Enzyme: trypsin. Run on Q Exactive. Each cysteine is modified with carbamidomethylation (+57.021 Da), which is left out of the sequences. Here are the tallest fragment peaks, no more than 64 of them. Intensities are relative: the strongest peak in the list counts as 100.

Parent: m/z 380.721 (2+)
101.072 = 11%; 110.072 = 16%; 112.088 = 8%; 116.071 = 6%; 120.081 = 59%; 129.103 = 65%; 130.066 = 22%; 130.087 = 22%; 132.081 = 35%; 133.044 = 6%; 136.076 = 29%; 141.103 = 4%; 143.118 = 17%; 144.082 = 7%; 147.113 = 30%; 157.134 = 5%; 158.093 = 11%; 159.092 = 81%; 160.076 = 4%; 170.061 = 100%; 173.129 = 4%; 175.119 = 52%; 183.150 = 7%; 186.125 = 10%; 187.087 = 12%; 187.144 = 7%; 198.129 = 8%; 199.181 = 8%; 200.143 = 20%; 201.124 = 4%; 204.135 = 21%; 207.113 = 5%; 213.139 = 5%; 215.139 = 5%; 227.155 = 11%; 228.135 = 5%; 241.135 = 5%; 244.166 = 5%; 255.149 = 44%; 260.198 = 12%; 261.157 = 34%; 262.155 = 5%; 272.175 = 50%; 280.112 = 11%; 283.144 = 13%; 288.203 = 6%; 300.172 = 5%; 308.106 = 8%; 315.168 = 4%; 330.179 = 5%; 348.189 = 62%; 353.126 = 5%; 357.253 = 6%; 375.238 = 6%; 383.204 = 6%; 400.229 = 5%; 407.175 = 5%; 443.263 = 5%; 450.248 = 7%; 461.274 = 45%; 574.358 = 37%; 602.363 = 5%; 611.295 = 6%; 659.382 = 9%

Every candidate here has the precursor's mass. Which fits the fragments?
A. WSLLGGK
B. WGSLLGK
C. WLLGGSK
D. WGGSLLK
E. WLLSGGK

E
Matching b and y ions: 5 for A, 3 for B, 5 for C, 3 for D and 7 for E.

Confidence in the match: confident, 99%
Identified fragments:
- 129.10: y1-H2O
- 130.09: y1-NH3
- 147.11: y1
- 159.09: W immonium
- 186.13: y2-H2O
- 204.14: y2
- 261.16: y3
- 272.18: a2
- 300.17: b2
- 315.17: int(LSGG)
- 330.18: y4-H2O
- 348.19: y4
- 443.26: y5-H2O
- 461.27: y5
- 574.36: y6